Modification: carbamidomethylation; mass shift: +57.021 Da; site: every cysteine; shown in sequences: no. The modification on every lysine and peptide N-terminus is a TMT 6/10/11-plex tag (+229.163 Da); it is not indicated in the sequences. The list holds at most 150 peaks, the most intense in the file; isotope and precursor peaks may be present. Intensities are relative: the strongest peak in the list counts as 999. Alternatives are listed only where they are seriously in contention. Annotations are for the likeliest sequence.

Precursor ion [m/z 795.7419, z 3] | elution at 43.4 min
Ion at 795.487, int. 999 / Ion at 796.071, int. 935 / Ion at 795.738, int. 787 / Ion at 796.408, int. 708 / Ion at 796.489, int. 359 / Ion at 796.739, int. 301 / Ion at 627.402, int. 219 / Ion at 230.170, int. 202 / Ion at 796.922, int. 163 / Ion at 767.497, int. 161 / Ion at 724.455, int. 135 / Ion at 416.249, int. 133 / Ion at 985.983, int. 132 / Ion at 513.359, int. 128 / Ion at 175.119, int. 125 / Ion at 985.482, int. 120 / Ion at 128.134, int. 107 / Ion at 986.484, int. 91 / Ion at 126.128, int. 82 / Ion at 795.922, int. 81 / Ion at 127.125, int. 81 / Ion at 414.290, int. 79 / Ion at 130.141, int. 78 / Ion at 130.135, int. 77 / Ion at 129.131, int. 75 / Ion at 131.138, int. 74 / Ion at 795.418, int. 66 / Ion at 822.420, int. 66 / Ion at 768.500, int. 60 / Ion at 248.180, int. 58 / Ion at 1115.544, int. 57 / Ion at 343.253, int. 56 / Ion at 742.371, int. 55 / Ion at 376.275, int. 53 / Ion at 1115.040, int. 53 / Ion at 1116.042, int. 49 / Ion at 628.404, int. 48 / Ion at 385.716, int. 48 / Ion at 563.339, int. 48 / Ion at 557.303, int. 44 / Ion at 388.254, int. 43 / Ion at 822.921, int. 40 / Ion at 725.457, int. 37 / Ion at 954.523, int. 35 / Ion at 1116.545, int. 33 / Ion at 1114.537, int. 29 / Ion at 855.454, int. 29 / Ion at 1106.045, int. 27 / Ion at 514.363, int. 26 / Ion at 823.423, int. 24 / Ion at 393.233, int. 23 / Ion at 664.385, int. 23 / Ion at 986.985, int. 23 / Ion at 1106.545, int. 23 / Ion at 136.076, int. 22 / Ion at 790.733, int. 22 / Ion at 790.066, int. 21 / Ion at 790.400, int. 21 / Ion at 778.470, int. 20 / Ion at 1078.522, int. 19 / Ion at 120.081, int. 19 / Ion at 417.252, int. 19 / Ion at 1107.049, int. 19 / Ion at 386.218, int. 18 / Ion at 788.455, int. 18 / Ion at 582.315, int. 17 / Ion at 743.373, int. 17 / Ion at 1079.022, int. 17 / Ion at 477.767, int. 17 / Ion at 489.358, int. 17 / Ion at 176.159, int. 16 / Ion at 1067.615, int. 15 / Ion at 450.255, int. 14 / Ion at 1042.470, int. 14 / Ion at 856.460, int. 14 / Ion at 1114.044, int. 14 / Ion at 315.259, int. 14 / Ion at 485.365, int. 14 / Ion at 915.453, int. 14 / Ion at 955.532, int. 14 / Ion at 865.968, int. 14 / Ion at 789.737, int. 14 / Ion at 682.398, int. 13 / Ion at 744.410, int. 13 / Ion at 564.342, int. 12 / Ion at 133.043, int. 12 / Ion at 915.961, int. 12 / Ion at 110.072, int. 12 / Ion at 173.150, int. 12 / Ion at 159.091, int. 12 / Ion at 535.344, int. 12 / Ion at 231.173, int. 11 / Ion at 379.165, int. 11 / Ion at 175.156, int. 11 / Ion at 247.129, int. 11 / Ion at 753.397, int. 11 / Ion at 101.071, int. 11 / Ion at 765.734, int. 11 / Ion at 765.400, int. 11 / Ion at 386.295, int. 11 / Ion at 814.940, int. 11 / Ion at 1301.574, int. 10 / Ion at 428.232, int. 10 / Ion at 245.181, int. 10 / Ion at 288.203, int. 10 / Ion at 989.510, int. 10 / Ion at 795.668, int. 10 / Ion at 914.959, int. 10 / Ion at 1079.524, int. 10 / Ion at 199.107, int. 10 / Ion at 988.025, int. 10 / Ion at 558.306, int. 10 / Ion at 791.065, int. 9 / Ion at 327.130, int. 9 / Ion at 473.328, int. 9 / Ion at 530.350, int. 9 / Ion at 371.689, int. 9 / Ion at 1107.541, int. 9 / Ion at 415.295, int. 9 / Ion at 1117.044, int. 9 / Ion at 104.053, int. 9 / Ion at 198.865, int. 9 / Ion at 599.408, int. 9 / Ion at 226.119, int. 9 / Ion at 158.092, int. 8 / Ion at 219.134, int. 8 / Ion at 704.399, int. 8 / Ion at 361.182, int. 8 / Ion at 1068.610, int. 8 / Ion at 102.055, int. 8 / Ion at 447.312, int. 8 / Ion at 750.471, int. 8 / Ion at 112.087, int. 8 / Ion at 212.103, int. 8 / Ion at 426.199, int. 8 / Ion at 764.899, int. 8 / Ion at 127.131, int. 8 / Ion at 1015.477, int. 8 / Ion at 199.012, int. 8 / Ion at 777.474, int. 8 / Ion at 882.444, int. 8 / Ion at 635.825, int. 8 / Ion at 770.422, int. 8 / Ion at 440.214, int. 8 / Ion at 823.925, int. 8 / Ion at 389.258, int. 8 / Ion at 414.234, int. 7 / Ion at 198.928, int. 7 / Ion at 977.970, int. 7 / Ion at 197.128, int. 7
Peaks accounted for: 175.119: y1 +R, 361.182: y3 +GE, 557.303: y5 +PV, 770.422: y7 +GR, 385.716: y7++, 822.420: y14++, 985.482: y17++ +PND, 416.249: b1 +W, 742.371: b4 +PND, 855.454: b5 +L, 954.523: b6 +V, 1067.615: b7 +L, 914.959: b13++, 1106.045: b17++, 158.092: y1-NH3, 753.397: y7-NH3, 882.444: y8-NH3, 1042.470: y9-NH3, 1301.574: y11-NH3, 388.254: a1, 789.737: parent-H2O+++, 795.738: parent+++, 327.130: PND internal, 440.214: PNDL internal, 101.071: Imm-Q, 102.055: Imm-E, 104.053: Imm-M, 112.087: Imm-R-NH3, 133.043: Imm-C(cam), 159.091: Imm-W, 230.170: cleaved tag, 126.128: reporter ion, 127.125: reporter ion, 127.131: reporter ion, 128.134: reporter ion, 129.131: reporter ion, 130.135: reporter ion, 130.141: reporter ion, 131.138: reporter ion, 231.173: cleaved tag M+1, 386.218: y7++ M+1, 389.258: a1 M+1, 417.252: b1 M+1, 558.306: y5 M+1, 743.373: b4 M+1, 790.066: parent-H2O+++ M+1, 790.400: parent-H2O+++ M+2, 790.733: parent-H2O+++ M+3, 796.071: parent+++ M+1, 796.408: parent+++ M+2, 796.739: parent+++ M+3, 822.921: y14++ M+1, 823.423: y14++ M+2, 823.925: y14++ M+3, 856.460: b5 M+1, 915.453: b13++ M+1, 915.961: b13++ M+2, 955.532: b6 M+1, 985.983: y17++ M+1, 986.484: y17++ M+2, 986.985: y17++ M+3, 1068.610: b7 M+1, 1106.545: b17++ M+1, 1107.049: b17++ M+2, 1107.541: b17++ M+3
Plausible peptides: {"WPNDLVLMQCEGRPVGER": "99%"}
Mods: only the fixed ones
Theoretical neutral mass: 2384.1932 Da
Precursor mass error: +4.5 ppm
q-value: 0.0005
Precursor neutral mass: 2384.204 Da
Order not fixed by the main ion series: P2-D4, M8-E11, G12-R13, P14-V15, G16-E17

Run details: Material from Oceanidesulfovibrio marinus was analysed. Experimental condition: run type: fraction series; strain: CS1; material: cells. Protease for the digest: trypsin. Spectra were acquired by HCD fragmentation; the instrument was Q Exactive Plus.